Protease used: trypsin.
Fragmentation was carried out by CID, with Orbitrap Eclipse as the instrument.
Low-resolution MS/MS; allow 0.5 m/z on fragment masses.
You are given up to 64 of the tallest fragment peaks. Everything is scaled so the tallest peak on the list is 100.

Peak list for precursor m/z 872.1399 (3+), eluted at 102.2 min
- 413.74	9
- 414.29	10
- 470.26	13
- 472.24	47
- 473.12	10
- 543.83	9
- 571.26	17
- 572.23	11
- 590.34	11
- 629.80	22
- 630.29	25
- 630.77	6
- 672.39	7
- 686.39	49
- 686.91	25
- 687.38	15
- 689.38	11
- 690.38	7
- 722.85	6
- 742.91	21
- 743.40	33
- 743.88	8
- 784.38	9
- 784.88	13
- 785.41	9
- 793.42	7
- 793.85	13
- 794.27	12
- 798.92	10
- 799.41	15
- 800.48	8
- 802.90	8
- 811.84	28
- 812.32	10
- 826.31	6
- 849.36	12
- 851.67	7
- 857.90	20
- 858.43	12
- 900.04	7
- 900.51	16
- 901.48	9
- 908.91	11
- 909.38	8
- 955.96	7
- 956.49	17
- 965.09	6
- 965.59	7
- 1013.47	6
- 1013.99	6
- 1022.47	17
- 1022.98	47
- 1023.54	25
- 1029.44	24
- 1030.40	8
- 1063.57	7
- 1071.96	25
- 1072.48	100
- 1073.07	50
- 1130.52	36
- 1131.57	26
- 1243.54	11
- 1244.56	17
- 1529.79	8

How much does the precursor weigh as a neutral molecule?
Taking the proton mass 1.00728 off the m/z and then multiplying by 3 gives 2613.398 Da.

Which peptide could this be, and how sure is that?
[TMTpro]-GVEVHLFGDLLTETLDVPEAR
Confidence: confident

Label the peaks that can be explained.
ion	m/z
b17^2	1072.48
y6 or b10^2	686.39
b16^2	1022.98
y4	472.24
y10	1130.52
b11^2	743.40
y10 isotope	1131.57
b9^2	630.29
y9	1029.44
b13^2	857.90
y5	571.26
y8	900.51
y7	799.41
b6^2	470.26
b12^2	793.85
b14^2	908.91
b3	590.34
b4	689.38
y11	1243.54
y4 isotope	473.12
b5^2	413.74
b7^2	543.83
y8 isotope	901.48
b12-H2O^2	784.38
y9 isotope	1030.40
y7 isotope	800.48
b4-NH3	672.39
b15-H2O^2	955.96
b5	826.31
b15^2	965.09